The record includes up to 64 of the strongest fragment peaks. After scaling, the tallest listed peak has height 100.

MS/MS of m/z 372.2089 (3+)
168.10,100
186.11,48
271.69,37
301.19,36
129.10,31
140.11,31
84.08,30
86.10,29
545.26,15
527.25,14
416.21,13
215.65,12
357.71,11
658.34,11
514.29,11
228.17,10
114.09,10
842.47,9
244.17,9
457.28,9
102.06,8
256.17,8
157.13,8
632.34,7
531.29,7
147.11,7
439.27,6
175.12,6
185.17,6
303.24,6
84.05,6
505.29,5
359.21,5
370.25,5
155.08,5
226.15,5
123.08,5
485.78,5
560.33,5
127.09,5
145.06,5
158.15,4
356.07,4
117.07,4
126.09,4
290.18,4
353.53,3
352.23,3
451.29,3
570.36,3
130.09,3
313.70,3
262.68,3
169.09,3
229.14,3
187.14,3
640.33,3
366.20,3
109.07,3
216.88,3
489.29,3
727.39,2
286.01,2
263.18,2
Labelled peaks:
147.11: y1
244.17: y2
301.19: y3
416.21: y4
545.26: y5
658.34: y6
842.47: y7
485.78: y8^2
514.29: y9^2
145.06: b2
457.28: b4
229.14: b4^2
570.36: b5
129.10: y1-H2O
130.09: y1-NH3
226.15: y2-H2O
527.25: y5-H2O
640.33: y6-H2O
505.29: y9-H2O^2
439.27: b4-H2O
117.07: a2
366.20: precursor-H2O^3
370.25: internal GKK(prop)
84.05: E-H2O immonium
84.08: K-NH3 immonium
86.10: L/I immonium
102.06: E immonium
Best hit: SGKK(prop)LEDGPK (good)
Molecular formula: C48H83N13O17
Calculated mass: 1113.6030 Da
Share of listed intensity explained: 43%
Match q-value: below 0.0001
Stretches of unproven order: none

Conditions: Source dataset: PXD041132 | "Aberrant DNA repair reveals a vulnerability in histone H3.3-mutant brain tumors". The sample was obtained from Homo sapiens. Sample details: strain: U2OS; material: cells (histone gel bands from total extract). Protease used: trypsin. Spectra were recorded on Q Exactive HF using HCD fragmentation.